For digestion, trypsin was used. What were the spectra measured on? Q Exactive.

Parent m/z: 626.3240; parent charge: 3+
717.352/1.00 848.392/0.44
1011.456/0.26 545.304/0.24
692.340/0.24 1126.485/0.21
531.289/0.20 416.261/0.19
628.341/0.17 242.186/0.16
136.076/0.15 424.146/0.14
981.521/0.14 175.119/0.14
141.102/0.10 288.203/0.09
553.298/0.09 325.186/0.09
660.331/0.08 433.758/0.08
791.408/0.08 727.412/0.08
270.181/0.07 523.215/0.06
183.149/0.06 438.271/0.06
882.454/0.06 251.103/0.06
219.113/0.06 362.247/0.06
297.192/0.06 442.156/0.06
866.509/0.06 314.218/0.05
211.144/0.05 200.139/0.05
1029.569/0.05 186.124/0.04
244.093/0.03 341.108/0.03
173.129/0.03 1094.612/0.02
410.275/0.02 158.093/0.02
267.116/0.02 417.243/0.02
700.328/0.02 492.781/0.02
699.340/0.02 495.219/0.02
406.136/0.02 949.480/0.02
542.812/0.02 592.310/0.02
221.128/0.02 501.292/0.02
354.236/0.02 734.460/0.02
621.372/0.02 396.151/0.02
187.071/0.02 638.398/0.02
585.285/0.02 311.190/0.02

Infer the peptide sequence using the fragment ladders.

Precursor: m/z 626.3240; charge: 3+; neutral mass: 1875.950 Da.

y series, read from the C-terminus, starting from water plus a proton (19.018):
y1 175.119: +156.101 = R
y2 288.203: +113.084 = L/I
y3 416.261: +128.058 = Q
y4 531.289: +115.028 = D
y5 660.331: +129.042 = E
y6 717.352: +57.021 = G
y7 848.392: +131.040 = M
y8 1011.456: +163.064 = Y
y9 1126.485: +115.029 = D
Last y -> MH+ (whole peptide): 750.47 = a gap of unknown composition

In the b series, reading runs from the N-terminus and begins at a proton (1.007):
b1 186.124: +185.117 = K with the terminal +57.02
b2 314.218: +128.094 = K
b? 638.398: +324.180 = a gap of unknown composition
b? 866.509: +228.111 = perhaps D + L/I, or E + V, or M + P (order unknown)
b? 1029.569: +163.060 = Y

Between the cleavages of b 638.398 and y 1126.485, by the precursor mass: 113.08 = L/I

What the steps support is (+57.02)-KK[gap 324.180]LDYMGEDQLR; they leave the rest open. L stands for leucine or isoleucine, which have the same mass.

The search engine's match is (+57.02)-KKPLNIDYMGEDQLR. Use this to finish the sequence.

Gap 324.180 -> PLN (324.180)
Whole peptide: calculated 1875.951 Da, measured 1875.950.

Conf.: high
Peak identities:
y(1)	175.12
y(2)	288.20
y(3)	416.26
y(4)	531.29
y(5)	660.33
y(6)	717.35
y(7)	848.39
y(8)	1011.46
y(9)	1126.49
b(1)	186.12
b(2)	314.22
b(5)	638.40
b(7)	866.51
b(7) 2+	433.76
b(8)	1029.57
y(1)-NH3	158.09
y(6)-H2O	699.34
y(6)-NH3	700.33
b(2)-NH3	297.19
b(5)-NH3	621.37
b(5)-NH3 2+	311.19
b(6)-NH3	734.46
internal-PL-CO	183.15
internal-GE	187.07
internal-PL	211.14
internal-DQ	244.09
internal-PLN	325.19
internal-PLNI	438.27
internal-PLNID	553.30
imm Y	136.08